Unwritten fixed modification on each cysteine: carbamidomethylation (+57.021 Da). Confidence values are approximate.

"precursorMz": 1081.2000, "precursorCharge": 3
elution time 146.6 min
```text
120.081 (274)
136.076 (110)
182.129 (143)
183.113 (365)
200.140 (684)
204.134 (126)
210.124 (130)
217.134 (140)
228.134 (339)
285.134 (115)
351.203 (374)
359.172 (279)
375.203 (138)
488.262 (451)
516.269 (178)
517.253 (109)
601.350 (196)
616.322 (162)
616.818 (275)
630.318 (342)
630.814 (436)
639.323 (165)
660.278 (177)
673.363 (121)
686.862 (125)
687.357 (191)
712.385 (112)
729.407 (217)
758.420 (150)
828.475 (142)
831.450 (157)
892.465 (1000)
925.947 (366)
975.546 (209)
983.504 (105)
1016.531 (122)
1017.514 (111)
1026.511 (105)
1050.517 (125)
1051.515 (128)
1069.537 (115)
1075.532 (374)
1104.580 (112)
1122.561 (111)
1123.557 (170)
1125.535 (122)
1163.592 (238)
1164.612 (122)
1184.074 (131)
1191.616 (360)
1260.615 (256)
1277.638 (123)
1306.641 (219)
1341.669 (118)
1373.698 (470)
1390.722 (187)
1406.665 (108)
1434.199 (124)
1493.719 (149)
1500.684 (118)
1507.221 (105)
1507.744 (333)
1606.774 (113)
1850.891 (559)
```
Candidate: QVFGQTTIHQHIPFNWDSEFVQLHFGK isolated at M+1 - 0.35 or QVFGQTTIHQ[+0.9840]HIPFNWDSEFVQLHFGK - 0.30 or QVFGQTTIHQHIPFN[+0.9840]WDSEFVQLHFGK - 0.25
Peak labels under the best match: Imm-F = 120.08, a2 = 200.14, y2 = 204.13, b2-H2O = 210.12, b2 = 228.13, internal HF = 285.13, y3 = 351.20, internal PFN = 359.17, b3 = 375.20, y4 = 488.26, internal IHQH = 516.27, y5 = 601.35, b11-H2O++ = 630.32, b11-NH3++ = 630.81, b11++ = 639.32, internal PFNWD = 660.28, b12-H2O++ = 686.86, b12-NH3++ = 687.36, y6 = 729.41, y7 = 828.48, y15++ = 925.95, y8 = 975.55, y9 = 1104.58, b10-H2O = 1122.56, b10-NH3 = 1123.56, y10 = 1191.62, b11-NH3 = 1260.62, b11 = 1277.64, y11 = 1306.64, b12-NH3 = 1373.70, b12 = 1390.72, y13 = 1606.77, y15 = 1850.89

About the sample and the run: In terms of species, the sample is from Homo sapiens. The sample: run type: fraction series; strain: HEK293; material: cells; dose: 250 µg peptide; fraction: 05. Proteins were digested with trypsin. Fragmentation: HCD.